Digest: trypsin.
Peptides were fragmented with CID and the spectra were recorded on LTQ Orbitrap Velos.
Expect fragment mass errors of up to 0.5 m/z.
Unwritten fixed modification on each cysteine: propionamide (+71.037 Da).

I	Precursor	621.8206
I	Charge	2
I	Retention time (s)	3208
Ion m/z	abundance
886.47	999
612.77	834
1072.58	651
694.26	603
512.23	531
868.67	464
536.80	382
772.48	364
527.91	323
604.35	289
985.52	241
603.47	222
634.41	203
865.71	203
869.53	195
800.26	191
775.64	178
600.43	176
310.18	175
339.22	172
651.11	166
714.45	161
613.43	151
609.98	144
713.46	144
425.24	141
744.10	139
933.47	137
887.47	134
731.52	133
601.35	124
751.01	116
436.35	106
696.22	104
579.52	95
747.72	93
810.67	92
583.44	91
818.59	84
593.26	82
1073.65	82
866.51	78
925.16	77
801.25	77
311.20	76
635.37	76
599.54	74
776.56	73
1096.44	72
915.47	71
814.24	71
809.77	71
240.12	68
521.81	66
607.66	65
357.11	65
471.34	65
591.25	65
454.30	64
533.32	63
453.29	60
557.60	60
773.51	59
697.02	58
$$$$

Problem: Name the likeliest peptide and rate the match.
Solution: {"GLSVNFISDYK": "secure"}

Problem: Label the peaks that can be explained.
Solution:
* 310.18 = y2
* 425.24 = y3
* 512.23 = y4
* 772.48 = y6
* 886.47 = y7
* 985.52 = y8
* 1072.58 = y9
* 536.80 = y9^2
* 593.26 = y10^2
* 357.11 = b4
* 471.34 = b5
* 731.52 = b7
* 818.59 = b8
* 933.47 = b9
* 1096.44 = b10
* 527.91 = y9-H2O^2
* 240.12 = b3-H2O
* 339.22 = b4-H2O
* 453.29 = b5-H2O
* 454.30 = b5-NH3
* 600.43 = b6-H2O
* 713.46 = b7-H2O
* 714.45 = b7-NH3
* 915.47 = b9-H2O
* 612.77 = parent-H2O^2
* 773.51 = y6 isotope
* 887.47 = y7 isotope
* 1073.65 = y9 isotope

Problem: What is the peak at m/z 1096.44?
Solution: The ion observed at m/z 1096.44 is b10. It represents the first 10 residues (GLSVNFISDY), charge 1+.

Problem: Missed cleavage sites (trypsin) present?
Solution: Missed sites: 0.

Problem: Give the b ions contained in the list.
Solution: b4, b5, b7, b8, b9 and b10.

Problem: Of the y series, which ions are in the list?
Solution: y2, y3, y4, y6, y7, y8, y9 and y10.